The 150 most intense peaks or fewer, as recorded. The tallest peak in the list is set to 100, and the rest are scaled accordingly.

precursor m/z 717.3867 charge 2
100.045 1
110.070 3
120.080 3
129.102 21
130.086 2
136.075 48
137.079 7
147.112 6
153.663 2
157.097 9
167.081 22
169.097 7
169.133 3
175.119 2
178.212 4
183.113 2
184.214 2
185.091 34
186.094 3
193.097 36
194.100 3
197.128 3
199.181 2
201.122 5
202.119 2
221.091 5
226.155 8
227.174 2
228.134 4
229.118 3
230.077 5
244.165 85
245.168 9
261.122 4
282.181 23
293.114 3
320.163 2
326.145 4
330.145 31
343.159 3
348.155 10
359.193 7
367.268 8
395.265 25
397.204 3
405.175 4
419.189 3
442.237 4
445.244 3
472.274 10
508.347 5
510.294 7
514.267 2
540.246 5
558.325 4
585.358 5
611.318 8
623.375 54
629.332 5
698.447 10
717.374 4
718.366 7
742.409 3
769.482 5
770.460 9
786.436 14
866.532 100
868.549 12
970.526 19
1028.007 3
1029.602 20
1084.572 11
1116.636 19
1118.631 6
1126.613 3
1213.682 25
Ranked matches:
1) GYPSYPALIIDPK | 99%
PTMs: none
Elemental formula: C69H104N14O19
Bonds covered: 11 of 12
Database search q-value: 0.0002
Neutral mass: 1432.759 Da
Matched peaks:
147.112 → y1
244.165 → y2
359.193 → y3
472.274 → y4
585.358 → y5
698.447 → y6
769.482 → y7
866.532 → y8
1029.602 → y9
1116.636 → y10
1213.682 → y11
221.091 → b2
405.175 → b4
129.102 → y1-H2O
130.086 → y1-NH3
226.155 → y2-H2O
193.097 → a2
157.097 → internal PS-CO
167.081 → internal PS-H2O
169.097 → internal PA
185.091 → internal PS
199.181 → internal LI-CO
201.122 → internal ID-CO
227.174 → internal LI
229.118 → internal ID
261.122 → internal YP
282.181 → internal PAL
330.145 → internal YPS-H2O
348.155 → internal YPS
395.265 → internal PALI
419.189 → internal SYPA
445.244 → internal YPAL
508.347 → internal PALII
623.375 → internal PALIID
629.332 → internal PSYPAL
136.075 → imm(Y)
137.079 → imm(Y) isotope
186.094 → internal PS isotope
194.100 → a2 isotope
245.168 → y2 isotope

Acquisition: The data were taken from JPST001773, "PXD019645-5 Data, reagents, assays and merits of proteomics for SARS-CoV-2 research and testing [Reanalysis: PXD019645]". The digest was prepared with trypsin. Spectrometer: Orbitrap Fusion Lumos.